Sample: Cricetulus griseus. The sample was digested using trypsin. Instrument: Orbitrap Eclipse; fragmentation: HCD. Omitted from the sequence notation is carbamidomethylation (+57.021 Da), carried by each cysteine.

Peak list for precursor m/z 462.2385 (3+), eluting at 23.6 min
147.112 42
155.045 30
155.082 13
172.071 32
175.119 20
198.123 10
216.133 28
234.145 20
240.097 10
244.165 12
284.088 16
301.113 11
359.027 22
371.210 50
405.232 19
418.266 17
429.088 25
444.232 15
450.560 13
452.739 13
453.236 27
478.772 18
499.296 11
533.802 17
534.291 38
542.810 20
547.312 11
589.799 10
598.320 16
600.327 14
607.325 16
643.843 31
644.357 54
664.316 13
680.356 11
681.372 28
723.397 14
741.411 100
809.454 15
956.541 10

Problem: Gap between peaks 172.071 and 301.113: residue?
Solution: They sit 129.042 apart, and that matches glutamate (E) (residue mass 129.043).

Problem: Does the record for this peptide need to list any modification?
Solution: No.

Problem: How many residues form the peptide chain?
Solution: 13 residues.

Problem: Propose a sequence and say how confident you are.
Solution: GNEQSKPPEALSK (prob. 99%)

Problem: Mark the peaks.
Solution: 741.411 [y(7)] | 644.357 [y(6)] | 371.210 [y(7)++] | 147.112 [y(1)] | 534.291 [y(10)-NH3++] | 172.071 [b(2)] | 155.045 [b(2)-NH3] | 216.133 [y(2)-H2O] | 234.145 [y(2)] | 542.810 [y(10)++] | 478.772 [y(9)++] | 533.802 [y(10)-H2O++] | 418.266 [y(4)] | 598.320 [y(11)-H2O++] | 607.325 [y(11)++] | 284.088 [b(3)-NH3] | 723.397 [y(7)-H2O] | 301.113 [b(3)] | 547.312 [y(5)] | 956.541 [y(9)]

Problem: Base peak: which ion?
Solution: m/z 741.411 = y(7); the last 7 residues (PPEALSK), charge 1+.

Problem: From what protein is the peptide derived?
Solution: EF-hand calcium-binding domain-containing protein 5 (I79_013363, G3HR98), residues 1500 to 1512; number of other genes with the same peptide: 2.

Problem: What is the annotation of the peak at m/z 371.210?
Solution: Peak at m/z 371.210, assigned y(7)++: the last 7 residues (PPEALSK), charge 2+.

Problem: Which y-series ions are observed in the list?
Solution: y1, y2, y4, y5, y6, y7, y9, y10 and y11.